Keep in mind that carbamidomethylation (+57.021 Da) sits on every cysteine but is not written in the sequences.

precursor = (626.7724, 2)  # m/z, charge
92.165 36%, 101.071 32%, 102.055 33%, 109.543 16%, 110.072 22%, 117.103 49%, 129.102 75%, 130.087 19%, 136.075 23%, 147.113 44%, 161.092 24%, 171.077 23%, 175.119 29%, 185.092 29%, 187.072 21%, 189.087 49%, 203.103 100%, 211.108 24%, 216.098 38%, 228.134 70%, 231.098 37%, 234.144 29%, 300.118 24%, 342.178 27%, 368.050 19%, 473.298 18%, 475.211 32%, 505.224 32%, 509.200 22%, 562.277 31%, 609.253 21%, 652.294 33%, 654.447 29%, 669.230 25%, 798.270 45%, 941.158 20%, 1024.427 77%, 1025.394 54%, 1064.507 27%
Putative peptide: VQNIECDSCK [99%]
Formula: C48H81N15O20S2
Protein: Protein FAM185A (Fam185a, Q7TPD2)
Measured neutral mass: 1251.530 Da
Residues whose order the peaks leave open: V1-Q2, D7-C9
Peak annotations: Q immonium (101.071) | E immonium (102.055) | y1-18 (129.102) | y1-17 (130.087) | y1 (147.113) | b2-17 (211.108) | b2 (228.134) | b3 (342.178) | y4 (509.200) | y5 (669.230) | y6 (798.270) | y8 (1025.394)

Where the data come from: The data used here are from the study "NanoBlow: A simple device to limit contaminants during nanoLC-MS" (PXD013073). organism=Mus musculus. The study tests a simple gas-curtain device (NanoBlow) that keeps contaminant ions out of the mass spectrometer inlet during nanoLC-MS. A mouse brain tryptic digest was injected repeatedly at two peptide loads to follow contaminant build-up and peptide identifications over many injections. Whole mouse brain lysed in SDC, reduced/alkylated, trypsin digested, HLB-SPE cleanup; Easy-nLC 1000 with 7 cm C18-AQ column, 12 or 120 min gradients, Q Exactive positive mode, top-15 DDA HCD. Sample details: material: brain tryptic digest; dose: 100 ng peptide injected. Digestion was done with trypsin. Acquired on Q Exactive with HCD.